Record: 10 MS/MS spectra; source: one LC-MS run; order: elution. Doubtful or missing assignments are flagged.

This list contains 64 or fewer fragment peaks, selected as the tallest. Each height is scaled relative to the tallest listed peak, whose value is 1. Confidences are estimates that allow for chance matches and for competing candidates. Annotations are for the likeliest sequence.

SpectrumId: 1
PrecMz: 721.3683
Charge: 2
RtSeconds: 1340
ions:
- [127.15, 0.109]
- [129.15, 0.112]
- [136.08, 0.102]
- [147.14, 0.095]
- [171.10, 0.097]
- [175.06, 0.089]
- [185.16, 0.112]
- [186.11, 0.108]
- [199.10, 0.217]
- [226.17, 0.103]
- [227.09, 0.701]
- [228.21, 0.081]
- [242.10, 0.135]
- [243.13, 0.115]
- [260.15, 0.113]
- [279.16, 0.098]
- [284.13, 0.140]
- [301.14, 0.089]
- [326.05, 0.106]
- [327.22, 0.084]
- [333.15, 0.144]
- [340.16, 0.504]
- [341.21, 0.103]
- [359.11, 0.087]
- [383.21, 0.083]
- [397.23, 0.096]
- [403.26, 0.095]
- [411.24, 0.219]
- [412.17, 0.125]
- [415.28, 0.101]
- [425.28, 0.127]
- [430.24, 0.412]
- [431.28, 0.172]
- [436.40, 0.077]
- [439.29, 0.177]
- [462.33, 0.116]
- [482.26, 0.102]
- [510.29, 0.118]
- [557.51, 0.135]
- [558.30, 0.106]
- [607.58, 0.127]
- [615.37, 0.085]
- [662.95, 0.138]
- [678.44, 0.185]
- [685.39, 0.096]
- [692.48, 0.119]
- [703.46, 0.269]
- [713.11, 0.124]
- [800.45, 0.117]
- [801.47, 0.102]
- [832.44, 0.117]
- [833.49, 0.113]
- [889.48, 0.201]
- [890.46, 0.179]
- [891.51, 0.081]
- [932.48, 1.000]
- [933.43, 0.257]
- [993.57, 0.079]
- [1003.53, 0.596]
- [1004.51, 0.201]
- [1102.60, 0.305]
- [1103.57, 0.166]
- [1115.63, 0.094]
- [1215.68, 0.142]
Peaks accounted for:
* 175.06 = y1
* 932.48 = y10
* 1003.53 = y11
* 1102.60 = y12
* 1215.68 = y13
* 227.09 = b2
* 340.16 = b3
* 439.29 = b4
* 510.29 = b5
* 199.10 = a2
* 411.24 = a4
* 482.26 = a5
* 933.43 = y10 isotope
* 1004.51 = y11 isotope
* 1103.57 = y12 isotope
Candidates, best first:
1. PEIVAPSAEGTAGSR (90%)
Theoretical neutral mass: 1440.7209 Da
Explained intensity: 44%
Neutral mass: 1440.722 Da
Order not fixed by the main ion series: P1-E2, P6-S14

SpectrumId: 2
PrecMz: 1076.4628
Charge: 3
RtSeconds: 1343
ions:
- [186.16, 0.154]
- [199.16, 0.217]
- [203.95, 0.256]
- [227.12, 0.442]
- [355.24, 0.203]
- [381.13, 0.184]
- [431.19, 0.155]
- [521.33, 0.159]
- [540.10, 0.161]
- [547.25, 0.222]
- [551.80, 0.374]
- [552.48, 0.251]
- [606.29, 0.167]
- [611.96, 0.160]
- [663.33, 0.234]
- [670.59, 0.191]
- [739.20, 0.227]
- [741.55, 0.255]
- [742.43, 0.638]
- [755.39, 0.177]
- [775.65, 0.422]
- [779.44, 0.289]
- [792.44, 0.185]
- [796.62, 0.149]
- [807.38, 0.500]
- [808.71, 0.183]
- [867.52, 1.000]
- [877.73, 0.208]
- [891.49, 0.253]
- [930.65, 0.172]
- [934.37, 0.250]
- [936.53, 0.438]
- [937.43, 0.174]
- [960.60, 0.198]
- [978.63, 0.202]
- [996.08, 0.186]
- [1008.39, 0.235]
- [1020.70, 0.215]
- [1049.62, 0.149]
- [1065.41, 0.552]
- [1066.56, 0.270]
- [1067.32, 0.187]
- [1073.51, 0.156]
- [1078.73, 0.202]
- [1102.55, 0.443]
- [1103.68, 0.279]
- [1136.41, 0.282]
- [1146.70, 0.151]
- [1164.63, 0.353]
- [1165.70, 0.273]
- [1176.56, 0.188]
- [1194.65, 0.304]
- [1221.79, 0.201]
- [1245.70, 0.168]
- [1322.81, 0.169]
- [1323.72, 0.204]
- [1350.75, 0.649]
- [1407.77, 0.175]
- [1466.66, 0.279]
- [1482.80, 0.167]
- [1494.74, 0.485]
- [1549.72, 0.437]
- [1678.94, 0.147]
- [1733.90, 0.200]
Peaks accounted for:
* 606.29 = y6
* 663.33 = y7
* 807.38 = y9
* 936.53 = y10
* 1065.41 = y11
* 1194.65 = y12
* 1323.72 = y13
* 1549.72 = y15
* 775.65 = y15++
* 1733.90 = y17
* 867.52 = y17++
* 547.25 = b5
* 891.49 = b8
* 978.63 = b9
* 1164.63 = b11
* 1221.79 = b12
* 1350.75 = b13
* 1407.77 = b14
* 1494.74 = b15
* 796.62 = b16++
* 1678.94 = b17
* 1176.56 = y12-H2O
* 930.65 = y19-H2O++
* 960.60 = b9-H2O
* 1049.62 = a10
* 1146.70 = b22++ or b11-H2O
* 937.43 = y10 isotope
* 1066.56 = y11 isotope
* 1165.70 = b11 isotope
Candidates, best first:
1. RVGFSQSESVSGEGSPSPEEEEEGSGEGASSR (99%)
Theoretical neutral mass: 3226.3770 Da
Explained intensity: 52%
Neutral mass: 3226.367 Da
Order not fixed by the main ion series: R1-S5, Q6-E8, V10-S11, P18-E19, G24-S25, E27-R32

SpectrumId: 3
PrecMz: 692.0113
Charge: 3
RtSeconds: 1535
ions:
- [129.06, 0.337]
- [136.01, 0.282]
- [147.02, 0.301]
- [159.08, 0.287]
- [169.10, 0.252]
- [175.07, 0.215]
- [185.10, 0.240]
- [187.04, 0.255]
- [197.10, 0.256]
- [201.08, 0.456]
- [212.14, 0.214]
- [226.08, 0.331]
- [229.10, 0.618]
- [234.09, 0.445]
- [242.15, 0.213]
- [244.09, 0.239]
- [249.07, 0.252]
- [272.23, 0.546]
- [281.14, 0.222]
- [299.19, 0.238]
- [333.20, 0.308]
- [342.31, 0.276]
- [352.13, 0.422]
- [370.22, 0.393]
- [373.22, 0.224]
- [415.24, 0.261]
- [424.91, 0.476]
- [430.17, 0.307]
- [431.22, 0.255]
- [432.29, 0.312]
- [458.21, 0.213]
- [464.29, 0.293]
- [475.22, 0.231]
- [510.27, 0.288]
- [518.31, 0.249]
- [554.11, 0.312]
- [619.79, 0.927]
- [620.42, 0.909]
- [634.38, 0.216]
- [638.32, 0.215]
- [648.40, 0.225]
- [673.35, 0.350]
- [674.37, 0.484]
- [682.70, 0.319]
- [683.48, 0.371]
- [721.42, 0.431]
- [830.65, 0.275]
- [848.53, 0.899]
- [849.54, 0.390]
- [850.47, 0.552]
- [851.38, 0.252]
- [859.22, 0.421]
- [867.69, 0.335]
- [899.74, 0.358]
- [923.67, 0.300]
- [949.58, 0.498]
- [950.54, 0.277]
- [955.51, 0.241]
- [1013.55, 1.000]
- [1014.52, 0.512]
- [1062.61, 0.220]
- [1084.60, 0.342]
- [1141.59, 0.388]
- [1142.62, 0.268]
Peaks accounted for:
* 175.07 = y1
* 272.23 = y2
* 373.22 = y3
* 510.27 = y4
* 638.32 = y5
* 848.53 = y7
* 424.91 = y7++
* 949.58 = y8
* 475.22 = y8++
* 1062.61 = y9
* 830.65 = y14++
* 859.22 = y15++
* 923.67 = y16++
* 229.10 = b2
* 415.24 = b4
* 201.08 = a2
* 849.54 = y7 isotope
Candidates, best first:
1. LDEGPNEQEITPLQHTPR (99%)
Theoretical neutral mass: 2073.0127 Da
Explained intensity: 28%
Neutral mass: 2073.012 Da
Order not fixed by the main ion series: L1-D2, P5-E9, P12-L13

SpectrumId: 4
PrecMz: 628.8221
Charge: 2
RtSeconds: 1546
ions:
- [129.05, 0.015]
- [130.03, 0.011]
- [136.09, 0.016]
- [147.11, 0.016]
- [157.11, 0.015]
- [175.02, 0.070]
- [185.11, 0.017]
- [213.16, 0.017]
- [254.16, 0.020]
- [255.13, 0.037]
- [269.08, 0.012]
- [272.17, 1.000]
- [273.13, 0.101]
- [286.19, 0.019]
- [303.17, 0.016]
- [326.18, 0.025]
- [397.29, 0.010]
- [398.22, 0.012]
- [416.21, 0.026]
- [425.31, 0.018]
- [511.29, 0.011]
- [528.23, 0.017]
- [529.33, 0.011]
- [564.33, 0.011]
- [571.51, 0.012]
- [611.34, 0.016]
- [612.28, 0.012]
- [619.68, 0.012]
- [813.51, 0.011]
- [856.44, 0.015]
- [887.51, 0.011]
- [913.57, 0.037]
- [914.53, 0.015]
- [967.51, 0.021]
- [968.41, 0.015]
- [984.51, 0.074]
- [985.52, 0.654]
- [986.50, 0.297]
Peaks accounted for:
* 175.02 = y1
* 272.17 = y2
* 985.52 = b8
* 255.13 = y2-NH3
* 967.51 = b8-H2O
* 986.50 = b8 isotope
Candidates, best first:
1. ERIQ[+0.9840]WVGDPR (95%)
Theoretical neutral mass: 1255.6309 Da
Explained intensity: 76%
Neutral mass: 1255.630 Da
Order not fixed by the main ion series: E1-D8

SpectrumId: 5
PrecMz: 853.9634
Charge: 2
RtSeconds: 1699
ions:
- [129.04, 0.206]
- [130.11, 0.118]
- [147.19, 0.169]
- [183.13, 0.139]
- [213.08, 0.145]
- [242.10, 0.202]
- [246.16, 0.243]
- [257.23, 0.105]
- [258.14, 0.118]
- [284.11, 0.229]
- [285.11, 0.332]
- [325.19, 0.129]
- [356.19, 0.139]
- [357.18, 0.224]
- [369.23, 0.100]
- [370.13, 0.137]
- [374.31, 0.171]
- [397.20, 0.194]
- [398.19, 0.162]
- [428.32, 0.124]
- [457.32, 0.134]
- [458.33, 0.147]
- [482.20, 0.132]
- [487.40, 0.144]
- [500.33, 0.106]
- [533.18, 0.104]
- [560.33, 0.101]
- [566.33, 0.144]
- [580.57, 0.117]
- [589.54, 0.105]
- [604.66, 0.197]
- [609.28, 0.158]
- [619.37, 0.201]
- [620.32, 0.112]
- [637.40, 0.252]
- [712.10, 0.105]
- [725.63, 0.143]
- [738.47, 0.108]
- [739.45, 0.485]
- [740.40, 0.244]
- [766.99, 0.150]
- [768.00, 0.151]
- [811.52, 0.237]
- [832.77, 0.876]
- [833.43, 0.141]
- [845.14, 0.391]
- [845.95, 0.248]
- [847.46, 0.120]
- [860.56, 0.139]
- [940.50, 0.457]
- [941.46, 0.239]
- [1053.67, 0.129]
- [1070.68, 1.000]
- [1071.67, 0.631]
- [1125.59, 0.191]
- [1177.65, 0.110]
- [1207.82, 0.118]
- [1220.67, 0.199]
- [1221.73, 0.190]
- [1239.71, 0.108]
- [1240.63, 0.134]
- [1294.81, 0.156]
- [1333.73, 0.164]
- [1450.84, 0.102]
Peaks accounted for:
* 147.19 = y1
* 246.16 = y2
* 374.31 = y3
* 487.40 = y4
* 860.56 = y8
* 1070.68 = y10
* 1207.82 = y11
* 604.66 = y11++
* 1294.81 = y12
* 712.10 = y13++
* 285.11 = b2
* 500.33 = b4
* 637.40 = b5
* 847.46 = b7
* 1220.67 = b11
* 1333.73 = b12
* 1053.67 = y10-NH3
* 482.20 = b4-H2O
* 619.37 = b5-H2O
* 257.23 = a2
* 609.28 = a5
* 845.14 = precursor-H2O++
* 1071.67 = y10 isotope
* 1221.73 = b11 isotope
Candidates, best first:
1. [+43.0058]-LQQSHPLSASQIQVK (70%)
Neutral mass: 1705.912 Da

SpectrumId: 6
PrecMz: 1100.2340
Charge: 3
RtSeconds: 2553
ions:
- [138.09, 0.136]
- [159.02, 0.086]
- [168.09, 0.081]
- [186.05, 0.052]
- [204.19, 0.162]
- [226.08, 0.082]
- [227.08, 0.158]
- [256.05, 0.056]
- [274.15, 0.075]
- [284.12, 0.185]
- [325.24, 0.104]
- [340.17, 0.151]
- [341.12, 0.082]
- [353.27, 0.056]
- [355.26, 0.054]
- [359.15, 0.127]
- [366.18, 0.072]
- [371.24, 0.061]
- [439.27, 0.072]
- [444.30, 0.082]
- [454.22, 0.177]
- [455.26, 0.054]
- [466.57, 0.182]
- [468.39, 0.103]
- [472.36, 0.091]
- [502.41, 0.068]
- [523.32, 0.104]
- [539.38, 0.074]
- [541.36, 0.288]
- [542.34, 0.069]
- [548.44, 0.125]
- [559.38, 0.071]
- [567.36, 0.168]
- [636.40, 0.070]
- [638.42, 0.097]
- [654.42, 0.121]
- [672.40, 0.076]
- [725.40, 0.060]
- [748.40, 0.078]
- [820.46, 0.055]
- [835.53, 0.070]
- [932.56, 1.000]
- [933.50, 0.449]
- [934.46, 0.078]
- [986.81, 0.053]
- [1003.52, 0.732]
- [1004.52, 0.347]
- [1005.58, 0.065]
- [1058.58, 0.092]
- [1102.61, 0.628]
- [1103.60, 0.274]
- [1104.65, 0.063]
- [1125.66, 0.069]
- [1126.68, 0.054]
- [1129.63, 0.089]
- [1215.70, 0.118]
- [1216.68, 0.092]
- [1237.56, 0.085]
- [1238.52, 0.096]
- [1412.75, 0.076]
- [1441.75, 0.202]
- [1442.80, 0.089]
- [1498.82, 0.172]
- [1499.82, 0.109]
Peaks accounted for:
* 548.44 = y6
* 748.40 = y8
* 835.53 = y9
* 932.56 = y10
* 1003.52 = y11
* 502.41 = y11++
* 1102.61 = y12
* 1215.70 = y13
* 1441.75 = y15
* 1498.82 = y16
* 359.15 = b4
* 472.36 = b5
* 559.38 = b6
* 672.40 = b7
* 1125.66 = b11
* 284.12 = b3-H2O
* 454.22 = b5-H2O
* 541.36 = b6-H2O
* 654.42 = b7-H2O
* 274.15 = a3
* 444.30 = a5
* 455.26 = b5-H2O isotope
* 542.34 = b6-H2O isotope
* 933.50 = y10 isotope
* 1004.52 = y11 isotope
* 1103.60 = y12 isotope
* 1126.68 = b11 isotope
* 1216.68 = y13 isotope
* 1442.80 = y15 isotope
* 1499.82 = y16 isotope
Candidates, best first:
1. STLGISLPQVELASFGEAGPEIVAPSAEGTAGSR (90%)
Theoretical neutral mass: 3297.6729 Da
Explained intensity: 66%
Neutral mass: 3297.680 Da
Order not fixed by the main ion series: S1-G4, P8-E11, L12-A18, P20-E21, A27-E28, G29-R34

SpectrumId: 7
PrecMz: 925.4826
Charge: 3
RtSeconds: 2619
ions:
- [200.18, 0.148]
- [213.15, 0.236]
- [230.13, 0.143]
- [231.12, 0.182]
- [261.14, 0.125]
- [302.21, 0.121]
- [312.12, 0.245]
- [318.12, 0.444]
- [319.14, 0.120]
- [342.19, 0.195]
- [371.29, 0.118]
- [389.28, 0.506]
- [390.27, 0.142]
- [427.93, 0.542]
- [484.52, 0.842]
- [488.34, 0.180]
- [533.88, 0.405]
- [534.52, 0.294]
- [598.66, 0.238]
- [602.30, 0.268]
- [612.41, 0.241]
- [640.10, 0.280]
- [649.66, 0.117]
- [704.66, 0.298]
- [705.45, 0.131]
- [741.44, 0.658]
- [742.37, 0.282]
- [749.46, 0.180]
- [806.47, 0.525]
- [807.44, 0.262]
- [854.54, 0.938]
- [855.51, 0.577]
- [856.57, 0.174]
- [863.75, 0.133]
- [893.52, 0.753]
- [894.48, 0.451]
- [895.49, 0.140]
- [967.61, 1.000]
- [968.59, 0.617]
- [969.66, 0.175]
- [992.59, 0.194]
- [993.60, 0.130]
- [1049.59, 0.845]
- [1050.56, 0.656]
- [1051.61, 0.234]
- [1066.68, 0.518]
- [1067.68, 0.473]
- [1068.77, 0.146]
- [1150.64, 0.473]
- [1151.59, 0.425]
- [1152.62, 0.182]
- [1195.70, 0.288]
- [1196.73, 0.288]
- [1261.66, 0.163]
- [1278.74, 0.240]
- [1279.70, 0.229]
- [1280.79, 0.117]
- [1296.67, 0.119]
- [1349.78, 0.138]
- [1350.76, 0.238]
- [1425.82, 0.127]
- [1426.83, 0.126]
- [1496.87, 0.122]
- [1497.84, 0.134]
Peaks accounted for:
* 261.14 = y3
* 318.12 = y4
* 389.28 = y5
* 488.34 = y6
* 602.30 = y7
* 749.46 = y8
* 806.47 = y9
* 893.52 = y10
* 992.59 = y11
* 1049.59 = y12
* 1150.64 = y13
* 1278.74 = y14
* 640.10 = y14++
* 1349.78 = y15
* 200.18 = b1
* 612.41 = b5
* 741.44 = b6
* 854.54 = b7
* 427.93 = b7++
* 967.61 = b8
* 484.52 = b8++
* 1066.68 = b9
* 533.88 = b9++
* 1195.70 = b10
* 598.66 = b10++
* 1296.67 = b11
* 1425.82 = b12
* 1496.87 = b13
* 863.75 = b15++
* 1261.66 = y14-NH3
* 371.29 = y5-H2O or b6++
* 390.27 = y5 isotope
* 742.37 = b6 isotope
* 807.44 = y9 isotope
* 855.51 = b7 isotope
* 894.48 = y10 isotope
* 968.59 = b8 isotope
* 993.60 = y11 isotope
* 1050.56 = y12 isotope
* 1151.59 = y13 isotope
* 1426.83 = b12 isotope
* 1497.84 = b13 isotope
Candidates, best first:
1. [+43.0058]-RAELVEIIVETEAQTGVSGFNVAGGGK (60%)
Neutral mass: 2773.426 Da

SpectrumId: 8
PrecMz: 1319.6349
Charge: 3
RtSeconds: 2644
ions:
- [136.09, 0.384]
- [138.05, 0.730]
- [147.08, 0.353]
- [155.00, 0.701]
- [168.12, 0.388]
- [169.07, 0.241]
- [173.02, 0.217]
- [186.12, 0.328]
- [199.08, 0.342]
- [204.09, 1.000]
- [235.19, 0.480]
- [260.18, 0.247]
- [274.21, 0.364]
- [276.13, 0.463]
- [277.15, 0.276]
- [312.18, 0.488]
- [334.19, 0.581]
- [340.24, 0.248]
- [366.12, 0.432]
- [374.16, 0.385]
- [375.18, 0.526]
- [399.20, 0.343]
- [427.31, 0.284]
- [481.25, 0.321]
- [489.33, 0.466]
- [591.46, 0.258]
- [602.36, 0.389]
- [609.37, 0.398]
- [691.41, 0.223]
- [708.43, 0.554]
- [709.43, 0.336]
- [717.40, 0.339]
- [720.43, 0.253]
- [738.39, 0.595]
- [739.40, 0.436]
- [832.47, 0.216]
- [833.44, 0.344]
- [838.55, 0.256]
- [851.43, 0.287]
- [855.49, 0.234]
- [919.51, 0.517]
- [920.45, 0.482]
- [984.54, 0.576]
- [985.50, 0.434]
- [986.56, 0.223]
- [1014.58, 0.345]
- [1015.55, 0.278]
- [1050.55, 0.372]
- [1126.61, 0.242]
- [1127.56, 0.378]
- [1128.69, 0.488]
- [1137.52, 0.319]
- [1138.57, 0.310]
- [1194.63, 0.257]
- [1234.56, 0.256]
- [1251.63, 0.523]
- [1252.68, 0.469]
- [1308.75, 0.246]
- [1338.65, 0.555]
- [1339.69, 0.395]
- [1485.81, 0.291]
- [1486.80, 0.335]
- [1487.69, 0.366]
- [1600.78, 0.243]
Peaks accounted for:
* 147.08 = y1
* 260.18 = y2
* 374.16 = y3
* 489.33 = y4
* 602.36 = y5
* 717.40 = y6
* 832.47 = y7
* 919.51 = y8
* 1050.55 = y9
* 1137.52 = y10
* 1251.63 = y11
* 1338.65 = y12
* 1485.81 = y13
* 1600.78 = y14
* 235.19 = b2
* 334.19 = b3
* 481.25 = b4
* 609.37 = b5
* 708.43 = b6
* 855.49 = b7
* 984.54 = b8
* 1194.63 = b10
* 1234.56 = y11-NH3
* 591.46 = b5-H2O
* 691.41 = b6-NH3
* 838.55 = b7-NH3
* 136.09 = imm Y
* 709.43 = b6 isotope
* 985.50 = b8 isotope
* 1252.68 = y11 isotope
* 1339.69 = y12 isotope
Candidates, best first:
1. SFVFQVFEPLESPVDLYILMDFSNSMSDDLDNLK selected as M+2 (99%)
Theoretical neutral mass: 3953.8631 Da
Explained intensity: 47%
Neutral mass: 3955.883 Da (M+2 peak)
Order not fixed by the main ion series: S1-F2, P9-L10, E11-M20

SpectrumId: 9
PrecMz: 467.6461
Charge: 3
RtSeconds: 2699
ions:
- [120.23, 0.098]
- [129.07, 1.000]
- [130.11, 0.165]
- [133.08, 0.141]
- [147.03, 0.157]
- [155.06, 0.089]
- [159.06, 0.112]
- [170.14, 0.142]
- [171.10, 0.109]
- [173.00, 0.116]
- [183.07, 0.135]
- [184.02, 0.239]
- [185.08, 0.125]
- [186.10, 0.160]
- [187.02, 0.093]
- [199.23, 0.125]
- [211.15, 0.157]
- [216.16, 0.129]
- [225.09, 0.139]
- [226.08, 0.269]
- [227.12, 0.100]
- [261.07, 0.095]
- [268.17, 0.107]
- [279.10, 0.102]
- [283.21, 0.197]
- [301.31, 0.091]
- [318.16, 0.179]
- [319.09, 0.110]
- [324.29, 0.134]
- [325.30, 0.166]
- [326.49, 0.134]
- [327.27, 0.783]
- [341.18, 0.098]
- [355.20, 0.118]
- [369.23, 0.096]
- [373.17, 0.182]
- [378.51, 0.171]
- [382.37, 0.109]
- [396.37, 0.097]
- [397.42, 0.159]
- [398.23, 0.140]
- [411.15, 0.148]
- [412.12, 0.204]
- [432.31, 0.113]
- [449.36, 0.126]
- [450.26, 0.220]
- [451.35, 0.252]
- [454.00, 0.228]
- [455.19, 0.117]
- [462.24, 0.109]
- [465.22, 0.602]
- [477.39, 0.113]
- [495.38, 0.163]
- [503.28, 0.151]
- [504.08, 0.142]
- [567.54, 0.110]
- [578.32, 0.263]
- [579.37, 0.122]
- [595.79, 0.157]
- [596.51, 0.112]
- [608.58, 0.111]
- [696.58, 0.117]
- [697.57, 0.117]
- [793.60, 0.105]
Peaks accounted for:
* 147.03 = y1
* 261.07 = y2
* 318.16 = y3
* 465.22 = y4
* 578.32 = y5
* 397.42 = y7++
* 454.00 = y8++
* 503.28 = y9++
* 567.54 = y10++
* 268.17 = b1
* 396.37 = b2
* 495.38 = b3
* 129.07 = y1-H2O
* 477.39 = b3-H2O
* 579.37 = y5 isotope
Candidates, best first:
1. [+210.1984]-GKVLSKIFGNK (85%)
Theoretical neutral mass: 1399.9167 Da
Explained intensity: 32%
Neutral mass: 1399.916 Da
Order not fixed by the main ion series: S5-K6

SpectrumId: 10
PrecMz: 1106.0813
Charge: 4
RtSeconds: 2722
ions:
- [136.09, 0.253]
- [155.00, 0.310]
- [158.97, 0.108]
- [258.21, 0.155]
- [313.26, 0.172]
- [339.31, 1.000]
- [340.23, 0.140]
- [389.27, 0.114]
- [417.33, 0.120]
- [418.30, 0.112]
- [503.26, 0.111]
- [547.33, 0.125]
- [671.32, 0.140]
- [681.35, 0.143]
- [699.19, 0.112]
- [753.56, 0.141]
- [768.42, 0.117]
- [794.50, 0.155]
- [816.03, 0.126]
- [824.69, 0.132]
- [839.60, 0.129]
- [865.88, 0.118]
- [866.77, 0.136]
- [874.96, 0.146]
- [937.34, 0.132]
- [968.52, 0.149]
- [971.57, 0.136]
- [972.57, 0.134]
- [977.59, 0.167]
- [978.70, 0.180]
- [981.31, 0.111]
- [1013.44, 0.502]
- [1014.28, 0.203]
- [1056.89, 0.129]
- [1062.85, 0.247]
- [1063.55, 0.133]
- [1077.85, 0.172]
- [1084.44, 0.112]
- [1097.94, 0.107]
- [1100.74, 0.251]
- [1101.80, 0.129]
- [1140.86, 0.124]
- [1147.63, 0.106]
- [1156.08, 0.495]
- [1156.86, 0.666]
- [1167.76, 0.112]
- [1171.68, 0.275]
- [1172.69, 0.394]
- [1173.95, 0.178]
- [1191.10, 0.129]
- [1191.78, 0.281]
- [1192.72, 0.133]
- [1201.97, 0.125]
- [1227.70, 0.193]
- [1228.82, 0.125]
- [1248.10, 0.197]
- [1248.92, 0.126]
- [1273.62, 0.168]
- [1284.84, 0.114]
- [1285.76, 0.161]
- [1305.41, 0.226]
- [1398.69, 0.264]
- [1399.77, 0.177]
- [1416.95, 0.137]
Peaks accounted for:
* 839.60 = y6
* 1227.70 = y10
* 977.59 = y16++
* 1013.44 = y17++
* 1062.85 = y18++
* 1156.08 = y19++
* 1191.10 = y20++
* 1248.10 = y21++
* 1284.84 = y33+++
* 681.35 = b5
* 794.50 = b6
* 1398.69 = b12-NH3
* 136.09 = imm Y
* 158.97 = imm W
* 1228.82 = y10 isotope
* 1399.77 = b12-NH3 isotope
Candidates, best first:
1. KLYYLLQEGSYGYSFILAWVAFAFTFISGLMYM[+15.9949]ILRK selected as M+2 (80%)
2. KLYYLLQEGSYGYSFILAWVAFAFTFISGLM[+15.9949]YMILRK selected as M+2 (10%)
The peaks do not settle the modification site.
Neutral mass: 4420.296 Da (M+2 peak)

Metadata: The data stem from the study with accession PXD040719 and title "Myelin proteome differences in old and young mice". The sample was obtained from Mus musculus. Sample conditions: strain: C57BL/6J; material: sciatic nerve myelin fraction (pooled nerves); extract: myelin isolated by sucrose gradient ultracentrifugation. Digest: trypsin. Tandem mass spectra were obtained on Orbitrap Fusion Lumos by means of HCD fragmentation. Expect fragment mass errors of up to 0.5 m/z.